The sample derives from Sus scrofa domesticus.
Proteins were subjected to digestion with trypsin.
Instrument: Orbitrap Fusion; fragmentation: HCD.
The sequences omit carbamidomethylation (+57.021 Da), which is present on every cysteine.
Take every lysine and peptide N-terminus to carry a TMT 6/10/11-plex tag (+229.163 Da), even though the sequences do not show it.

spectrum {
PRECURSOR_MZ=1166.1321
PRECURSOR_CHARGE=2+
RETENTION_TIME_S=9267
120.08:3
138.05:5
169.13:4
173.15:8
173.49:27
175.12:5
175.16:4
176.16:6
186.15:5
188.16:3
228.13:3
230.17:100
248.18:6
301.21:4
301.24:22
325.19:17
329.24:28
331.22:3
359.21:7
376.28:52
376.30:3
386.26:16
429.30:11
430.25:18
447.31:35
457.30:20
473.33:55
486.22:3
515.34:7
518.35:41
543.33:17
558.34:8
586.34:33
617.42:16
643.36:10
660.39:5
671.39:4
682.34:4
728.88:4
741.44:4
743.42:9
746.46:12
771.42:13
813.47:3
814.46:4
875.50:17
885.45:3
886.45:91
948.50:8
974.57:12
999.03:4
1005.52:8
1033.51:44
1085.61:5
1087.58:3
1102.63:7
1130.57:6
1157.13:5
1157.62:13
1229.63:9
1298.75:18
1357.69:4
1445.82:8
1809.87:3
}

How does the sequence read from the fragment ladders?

Since the precursor at m/z 1166.1321 has charge 2+, its neutral mass is 2330.250 Da.

The y-ion series, read from the C-terminus, with a start of 19.018 (water plus a proton):
y1 376.28: +357.26 = K(+229.16)
y2 447.31: +71.03 = A
y3 518.35: +71.04 = A
y4 617.42: +99.07 = V
y5 746.46: +129.04 = E
y6 875.50: +129.04 = E
y7 974.57: +99.07 = V
y8 1102.63: +128.06 = Q
y10 1298.75: +196.12 = a gap that fits P + V (order open)
y11 1445.82: +147.07 = F
Taking the last y ion from MH+ leaves 885.44 = a gap, left open

In the b series, reading runs from the N-terminus and begins at a proton (1.007):
b1 329.24: +328.23 = V with the terminal +229.16
b2 386.26: +57.02 = G
b3 457.30: +71.04 = A
b4 586.34: +129.04 = E
b5 643.36: +57.02 = G
b6 771.42: +128.06 = Q
b7 886.45: +115.03 = D
b8 1033.51: +147.06 = F
b9 1130.57: +97.06 = P
b10 1229.63: +99.06 = V
b11 1357.69: +128.06 = Q

Match: VGAEGQDFPVQVEEVAAK, calculated mass 2330.252 Da.

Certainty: very strong, 99%
Assigned peaks:
120.08 imm(F)
228.13 VQ internal
230.17 tag ion
301.24 a1
325.19 PVQ internal
329.24 b1
376.28 y1
386.26 b2
429.30 a3
447.31 y2
457.30 b3
486.22 QVEE internal
518.35 y3
558.34 a4
586.34 b4
617.42 y4
643.36 b5
682.34 PVQVEE internal
743.42 a6
746.46 y5
771.42 b6
875.50 y6
886.45 b7
974.57 y7
1005.52 a8
1033.51 b8
1085.61 y8-NH3
1102.63 y8
1130.57 b9
1157.13 precursor-H2O++
1157.62 precursor-NH3++
1229.63 b10
1298.75 y10
1357.69 b11
1445.82 y11